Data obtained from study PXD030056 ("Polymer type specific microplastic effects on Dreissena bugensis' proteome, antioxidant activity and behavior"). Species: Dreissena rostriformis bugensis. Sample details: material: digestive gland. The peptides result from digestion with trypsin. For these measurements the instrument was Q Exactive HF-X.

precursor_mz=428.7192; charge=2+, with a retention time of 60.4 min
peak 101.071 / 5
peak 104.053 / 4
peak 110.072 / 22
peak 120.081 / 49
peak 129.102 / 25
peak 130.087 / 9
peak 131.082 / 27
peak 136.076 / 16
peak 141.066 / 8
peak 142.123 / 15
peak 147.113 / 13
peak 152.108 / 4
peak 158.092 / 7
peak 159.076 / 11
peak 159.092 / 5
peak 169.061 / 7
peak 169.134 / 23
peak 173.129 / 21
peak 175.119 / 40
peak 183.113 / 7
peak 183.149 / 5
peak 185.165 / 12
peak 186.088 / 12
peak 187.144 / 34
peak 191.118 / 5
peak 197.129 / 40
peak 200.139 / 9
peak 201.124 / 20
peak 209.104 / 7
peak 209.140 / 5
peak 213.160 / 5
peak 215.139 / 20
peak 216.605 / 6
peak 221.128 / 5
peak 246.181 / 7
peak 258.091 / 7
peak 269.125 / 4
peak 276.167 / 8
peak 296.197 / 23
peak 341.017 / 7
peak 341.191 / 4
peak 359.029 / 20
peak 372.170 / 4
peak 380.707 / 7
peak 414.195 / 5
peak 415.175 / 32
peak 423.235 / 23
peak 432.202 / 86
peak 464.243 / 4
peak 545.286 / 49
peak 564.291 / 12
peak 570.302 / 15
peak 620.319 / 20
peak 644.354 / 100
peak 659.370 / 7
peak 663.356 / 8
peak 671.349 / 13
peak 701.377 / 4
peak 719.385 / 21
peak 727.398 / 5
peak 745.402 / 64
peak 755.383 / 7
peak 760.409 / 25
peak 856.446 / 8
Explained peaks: 175.119 (y1 +R), 276.167 (y2 +T), 423.235 (y3 +F), 570.302 (y4 +F), 671.349 (y5 +T), 186.088 (b2 +AN), 169.061 (b2-NH3), 269.125 (b3-H2O), 158.092 (a2), 120.081 (F immonium)
Top candidate: ANTFFTR
Est. probability: 0.85
Other candidates: none close
Calculated mass: 855.4239 Da
Matched intensity: 16%
Backbone bonds with an ion: 5 of 6
Precursor neutral mass: 855.424 Da
Specificity: one end was not made by the enzyme
Residues whose order the peaks leave open: A1-N2